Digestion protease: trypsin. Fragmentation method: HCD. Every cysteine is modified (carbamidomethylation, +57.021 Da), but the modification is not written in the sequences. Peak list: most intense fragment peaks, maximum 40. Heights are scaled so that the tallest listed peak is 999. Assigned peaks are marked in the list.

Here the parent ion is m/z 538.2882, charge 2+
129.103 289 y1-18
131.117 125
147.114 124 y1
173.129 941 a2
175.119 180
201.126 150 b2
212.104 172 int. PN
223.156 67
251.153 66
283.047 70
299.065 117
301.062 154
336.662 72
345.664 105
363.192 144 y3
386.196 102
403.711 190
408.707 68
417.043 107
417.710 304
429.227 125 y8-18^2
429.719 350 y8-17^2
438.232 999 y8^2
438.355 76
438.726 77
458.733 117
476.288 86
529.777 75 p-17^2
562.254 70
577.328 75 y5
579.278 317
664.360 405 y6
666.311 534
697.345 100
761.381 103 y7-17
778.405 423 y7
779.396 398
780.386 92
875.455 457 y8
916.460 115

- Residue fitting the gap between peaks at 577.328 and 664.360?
  The gap comes to 87.032. The residue that fits is serine (S), residue mass 87.032.

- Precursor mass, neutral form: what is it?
  1074.562 Da; that is (m/z − 1.00728) times 2.

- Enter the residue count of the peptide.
  Residues: 10.

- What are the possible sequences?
  1. SLPNSTLSEK [confident, 99%]

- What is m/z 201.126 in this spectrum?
  m/z 201.126, ion b2, the first 2 residues (SL), charge 1+.

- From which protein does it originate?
  Pleckstrin homology domain-containing family O member 2 (Plekho2, Q8K124), residues 261 to 270.

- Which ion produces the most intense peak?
  m/z 438.232, ion y8^2, the last 8 residues (PNSTLSEK), charge 2+.

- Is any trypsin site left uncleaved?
  Missed sites: 0.